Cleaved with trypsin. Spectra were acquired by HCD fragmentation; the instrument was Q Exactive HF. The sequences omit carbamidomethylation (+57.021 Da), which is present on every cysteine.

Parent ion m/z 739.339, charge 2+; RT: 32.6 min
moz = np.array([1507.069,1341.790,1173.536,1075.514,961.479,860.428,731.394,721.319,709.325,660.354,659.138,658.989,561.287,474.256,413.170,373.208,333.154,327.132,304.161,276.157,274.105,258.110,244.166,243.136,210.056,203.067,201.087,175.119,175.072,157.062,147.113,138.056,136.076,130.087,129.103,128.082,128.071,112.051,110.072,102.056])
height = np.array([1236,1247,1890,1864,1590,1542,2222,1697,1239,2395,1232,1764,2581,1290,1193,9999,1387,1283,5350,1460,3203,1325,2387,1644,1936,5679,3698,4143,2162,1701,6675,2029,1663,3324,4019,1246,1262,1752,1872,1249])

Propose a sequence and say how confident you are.
#1 SDAENTEAVSTPEK: 99%

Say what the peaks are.
m/z 147.113: y_1
m/z 276.157: y_2
m/z 373.208: y_3
m/z 474.256: y_4
m/z 561.287: y_5
m/z 660.354: y_6
m/z 731.394: y_7
m/z 860.428: y_8
m/z 961.479: y_9
m/z 1075.514: y_10
m/z 203.067: b_2
m/z 274.105: b_3
m/z 129.103: y_1-H2O
m/z 130.087: y_1-NH3
m/z 175.072: a_2
m/z 201.087: int(AE)
m/z 102.056: immonium E

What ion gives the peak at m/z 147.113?
At m/z 147.113 the ion is y_1, which denotes the last residue (K), charge 1+.